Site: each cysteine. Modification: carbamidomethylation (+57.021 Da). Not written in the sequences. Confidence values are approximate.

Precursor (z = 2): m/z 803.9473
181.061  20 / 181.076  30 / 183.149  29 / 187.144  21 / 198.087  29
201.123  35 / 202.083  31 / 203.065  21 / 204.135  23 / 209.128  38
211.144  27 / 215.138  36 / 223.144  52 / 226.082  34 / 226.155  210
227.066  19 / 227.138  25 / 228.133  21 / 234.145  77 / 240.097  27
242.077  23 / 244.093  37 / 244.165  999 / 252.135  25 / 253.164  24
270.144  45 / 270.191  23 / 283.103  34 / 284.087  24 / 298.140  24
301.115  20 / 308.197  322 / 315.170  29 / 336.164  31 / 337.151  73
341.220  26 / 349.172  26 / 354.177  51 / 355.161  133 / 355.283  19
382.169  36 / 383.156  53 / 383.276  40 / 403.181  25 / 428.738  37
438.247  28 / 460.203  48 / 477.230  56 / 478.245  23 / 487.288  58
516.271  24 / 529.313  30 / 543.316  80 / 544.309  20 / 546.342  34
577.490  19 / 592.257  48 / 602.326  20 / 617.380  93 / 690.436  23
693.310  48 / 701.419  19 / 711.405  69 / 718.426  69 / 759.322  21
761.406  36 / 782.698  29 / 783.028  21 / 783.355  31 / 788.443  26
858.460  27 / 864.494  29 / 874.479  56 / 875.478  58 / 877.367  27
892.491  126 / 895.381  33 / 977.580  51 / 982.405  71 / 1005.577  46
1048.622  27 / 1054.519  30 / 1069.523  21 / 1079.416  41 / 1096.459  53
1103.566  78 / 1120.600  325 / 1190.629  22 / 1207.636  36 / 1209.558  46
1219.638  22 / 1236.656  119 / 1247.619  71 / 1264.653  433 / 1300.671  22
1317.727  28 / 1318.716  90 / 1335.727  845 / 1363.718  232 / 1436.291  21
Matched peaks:
244.165: y2
487.288: y5
602.326: y6
270.191: b2
383.276: b3
546.342: b4
617.380: b5
718.426: b6
892.491: b8
1005.577: b9
1120.600: b10
1207.636: b11
1264.653: b12
1363.718: b13
226.155: y2-H2O
227.138: y2-NH3
253.164: b2-NH3
529.313: b4-NH3
788.443: b7-NH3
874.479: b8-H2O
875.478: b8-NH3
1103.566: b10-NH3
1247.619: b12-NH3
355.283: a3
690.436: a6
864.494: a8
977.580: a9
1236.656: a12
1335.727: a13
201.123: internal-SL
203.065: internal-DS
403.181: internal-SSLD
Interpretation: RLIYATSSLDSGVPK
Match confidence: 99%
Alternative assignments: none
Mods: none
Elemental formula: C71H119N19O23
Error: +4.6 ppm
Bond coverage: 11 of 14
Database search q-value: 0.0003
Precursor neutral mass: 1605.880 Da
Order not fixed by the main ion series: R1-L2, P14-K15

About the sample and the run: The protein sample was treated with trypsin for digestion. Fragmentation was carried out by HCD, with Q Exactive as the instrument.